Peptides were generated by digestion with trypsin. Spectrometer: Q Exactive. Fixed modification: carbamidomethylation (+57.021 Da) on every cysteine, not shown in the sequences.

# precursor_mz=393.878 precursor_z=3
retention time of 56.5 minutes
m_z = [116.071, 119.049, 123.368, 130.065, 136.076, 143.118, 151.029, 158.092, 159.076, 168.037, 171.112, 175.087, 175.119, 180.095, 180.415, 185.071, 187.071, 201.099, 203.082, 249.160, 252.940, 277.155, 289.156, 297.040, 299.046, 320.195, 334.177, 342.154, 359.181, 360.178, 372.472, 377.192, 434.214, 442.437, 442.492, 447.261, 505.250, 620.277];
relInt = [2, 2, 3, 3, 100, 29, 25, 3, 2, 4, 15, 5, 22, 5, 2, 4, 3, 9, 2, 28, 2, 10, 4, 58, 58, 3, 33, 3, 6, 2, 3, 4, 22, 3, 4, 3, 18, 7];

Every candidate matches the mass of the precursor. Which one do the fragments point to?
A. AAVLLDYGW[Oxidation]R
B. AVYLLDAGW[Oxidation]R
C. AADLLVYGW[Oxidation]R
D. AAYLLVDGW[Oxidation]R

B fits best.

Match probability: 90%
Peak assignments:
- 175.119: y1
- 377.192: y2
- 434.214: y3
- 505.250: y4
- 620.277: y5
- 171.112: b2
- 334.177: b3
- 447.261: b4
- 158.092: y1-NH3
- 359.181: y2-H2O
- 143.118: a2
- 159.076: internal-DA-CO
- 187.071: internal-DA
- 249.160: internal-YL-CO
- 277.155: internal-YL
- 136.076: Y immonium